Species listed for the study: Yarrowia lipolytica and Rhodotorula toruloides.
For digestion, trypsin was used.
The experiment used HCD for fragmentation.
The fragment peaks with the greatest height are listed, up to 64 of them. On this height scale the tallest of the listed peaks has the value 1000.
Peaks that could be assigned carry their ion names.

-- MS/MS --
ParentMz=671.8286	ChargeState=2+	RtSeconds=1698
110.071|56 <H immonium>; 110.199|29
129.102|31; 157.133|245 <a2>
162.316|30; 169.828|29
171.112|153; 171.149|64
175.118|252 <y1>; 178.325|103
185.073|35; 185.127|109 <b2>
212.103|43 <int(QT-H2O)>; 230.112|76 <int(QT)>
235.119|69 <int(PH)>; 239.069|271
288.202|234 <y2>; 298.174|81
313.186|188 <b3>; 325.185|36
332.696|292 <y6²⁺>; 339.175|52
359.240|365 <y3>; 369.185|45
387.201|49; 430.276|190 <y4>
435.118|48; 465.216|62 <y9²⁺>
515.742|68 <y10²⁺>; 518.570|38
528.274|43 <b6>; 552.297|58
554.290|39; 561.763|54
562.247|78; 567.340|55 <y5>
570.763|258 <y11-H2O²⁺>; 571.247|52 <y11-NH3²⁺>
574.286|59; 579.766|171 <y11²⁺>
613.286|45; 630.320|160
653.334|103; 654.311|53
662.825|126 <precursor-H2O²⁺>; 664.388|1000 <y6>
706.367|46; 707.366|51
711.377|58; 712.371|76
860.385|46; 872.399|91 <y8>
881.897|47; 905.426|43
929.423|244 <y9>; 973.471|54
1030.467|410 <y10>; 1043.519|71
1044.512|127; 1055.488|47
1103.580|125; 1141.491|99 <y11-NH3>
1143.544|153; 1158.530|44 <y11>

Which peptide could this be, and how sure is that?
AIQTGGC[Trioxidation]PHAAIR, probability 0.90